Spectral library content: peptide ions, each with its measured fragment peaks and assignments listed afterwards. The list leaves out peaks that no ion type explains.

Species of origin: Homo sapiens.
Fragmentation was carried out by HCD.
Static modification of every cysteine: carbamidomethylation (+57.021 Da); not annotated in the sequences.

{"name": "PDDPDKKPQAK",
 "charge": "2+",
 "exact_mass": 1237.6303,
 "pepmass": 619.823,
 "mzs": [1026.557, 911.532, 814.479, 796.382, 699.454, 571.359, 540.195, 469.277, 443.262, 341.181, 328.114, 297.157, 244.131, 226.118, 218.150, 213.087, 185.093, 147.113, 130.087, 129.103],
 "intensities": [7, 72, 5, 16, 26, 14, 22, 5, 84, 17, 100, 5, 3, 7, 21, 40, 21, 20, 15, 41],
 "assignment": ["y9", "y8", "y7", "b7", "y6", "y5", "b5", "internal PDKK", "y4", "internal PDK", "b3", "internal PQA", "internal DK", "internal PQ", "y2", "b2", "a2", "y1", "y1-NH3", "y1-H2O"]}
Reliability: confident